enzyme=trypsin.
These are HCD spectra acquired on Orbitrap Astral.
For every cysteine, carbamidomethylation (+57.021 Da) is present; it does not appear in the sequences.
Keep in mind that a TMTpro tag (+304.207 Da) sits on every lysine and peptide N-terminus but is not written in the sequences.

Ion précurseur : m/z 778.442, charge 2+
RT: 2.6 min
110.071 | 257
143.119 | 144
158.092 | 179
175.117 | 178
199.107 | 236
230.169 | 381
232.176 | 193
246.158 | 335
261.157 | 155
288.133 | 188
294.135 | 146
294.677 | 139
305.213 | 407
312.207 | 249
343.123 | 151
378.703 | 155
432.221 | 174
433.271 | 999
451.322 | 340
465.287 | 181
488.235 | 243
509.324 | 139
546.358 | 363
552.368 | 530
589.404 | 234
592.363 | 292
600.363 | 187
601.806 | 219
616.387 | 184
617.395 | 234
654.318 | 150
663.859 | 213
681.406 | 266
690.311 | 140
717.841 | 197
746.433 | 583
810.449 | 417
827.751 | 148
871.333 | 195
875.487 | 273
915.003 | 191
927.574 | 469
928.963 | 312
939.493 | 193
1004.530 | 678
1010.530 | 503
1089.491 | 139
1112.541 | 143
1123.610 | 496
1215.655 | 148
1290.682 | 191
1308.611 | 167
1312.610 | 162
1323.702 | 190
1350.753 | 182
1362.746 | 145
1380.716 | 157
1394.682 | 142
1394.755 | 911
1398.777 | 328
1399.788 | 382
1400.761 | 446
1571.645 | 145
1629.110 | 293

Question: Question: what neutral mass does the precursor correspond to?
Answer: 1554.869 Da = 2 × (m/z − 1.00728).

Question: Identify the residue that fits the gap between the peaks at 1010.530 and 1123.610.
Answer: Peak-to-peak difference 113.080; matches leucine or isoleucine (L/I), residue mass 113.084.

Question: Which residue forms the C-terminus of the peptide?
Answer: The residue is lysine (K).

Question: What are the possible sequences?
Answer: {"QLAEEETK": "99%"}

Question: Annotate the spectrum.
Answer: {"433.271": "b1", "1004.530": "b6", "746.433": "b4", "552.368": "y2", "1010.530": "y6", "1123.610": "y7", "810.449": "y4", "305.213": "intact tag", "546.358": "b2", "451.322": "y1", "875.487": "b5", "681.406": "y3", "589.404": "a3", "617.395": "b3", "939.493": "y5", "600.363": "b3-NH3"}